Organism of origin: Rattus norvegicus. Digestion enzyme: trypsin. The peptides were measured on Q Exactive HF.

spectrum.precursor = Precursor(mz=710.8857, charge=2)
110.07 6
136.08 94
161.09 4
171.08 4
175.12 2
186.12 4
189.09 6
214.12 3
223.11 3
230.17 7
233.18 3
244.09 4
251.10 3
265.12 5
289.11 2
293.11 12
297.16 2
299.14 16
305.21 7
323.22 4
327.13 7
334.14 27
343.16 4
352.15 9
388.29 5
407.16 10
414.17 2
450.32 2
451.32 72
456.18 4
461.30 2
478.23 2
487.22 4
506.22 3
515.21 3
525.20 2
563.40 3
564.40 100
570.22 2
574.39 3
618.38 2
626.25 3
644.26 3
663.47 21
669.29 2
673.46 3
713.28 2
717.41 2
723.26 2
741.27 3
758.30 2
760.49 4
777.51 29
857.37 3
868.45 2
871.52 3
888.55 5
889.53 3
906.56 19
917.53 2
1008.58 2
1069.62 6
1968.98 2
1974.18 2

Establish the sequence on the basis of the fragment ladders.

The precursor m/z of 710.8857 at charge 2+ translates to a neutral mass of 1419.757 Da.

Stepping through the y ions from the C-terminus, beginning from water plus a proton (19.018):
y1 451.32: +432.30 = K(+304.21)
y2 564.40: +113.08 = L/I
y3 663.47: +99.07 = V
y4 777.51: +114.04 = N
y5 906.56: +129.05 = E
y6 1069.62: +163.06 = Y
Gap between the last y ion and the whole peptide (MH+): 351.14 = a gap, left open

b series from the N-terminal end, starting value H+ (1.007):
b2 189.09: +188.08 = a gap, perhaps S + T
b3 352.15: +163.06 = Y
b4 515.21: +163.06 = Y
b5 644.26: +129.05 = E
b6 758.30: +114.04 = N
b7 857.37: +99.07 = V
Gap from the last b ion to MH+ - H2O: 545.38 = a gap, perhaps K(+304.21) + L/I

Putting the steps together: [gap 188.08]YYENVLK[+304.2071]. This is not a full sequence. Any L could be I.

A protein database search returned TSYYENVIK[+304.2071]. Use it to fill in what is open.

TS accounts for the 188.08 gap (calc. 188.080).
Whole peptide: calculated 1419.757 Da, measured 1419.757.

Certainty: 99%
Explained peaks: 136.08 [immonium Y]; 161.09 [a2]; 171.08 [b2-H2O]; 186.12 [int NV-CO]; 189.09 [b2]; 214.12 [int NV]; 223.11 [int SY-CO]; 244.09 [int EN]; 251.10 [int SY]; 265.12 [int YE-CO]; 293.11 [int YE]; 299.14 [int YY-CO]; 305.21 [whole tag]; 327.13 [int YY]; 334.14 [b3-H2O]; 343.16 [int ENV]; 352.15 [b3]; 407.16 [int YEN]; 414.17 [int SYY]; 451.32 [y1]; 456.18 [int YYE]; 487.22 [a4]; 506.22 [int YENV]; 515.21 [b4]; 564.40 [y2]; 570.22 [int YYEN]; 626.25 [b5-H2O]; 644.26 [b5]; 663.47 [y3]; 741.27 [b6-NH3]; 758.30 [b6]; 760.49 [y4-NH3]; 777.51 [y4]; 857.37 [b7]; 888.55 [y5-H2O]; 889.53 [y5-NH3]; 906.56 [y5]; 1069.62 [y6]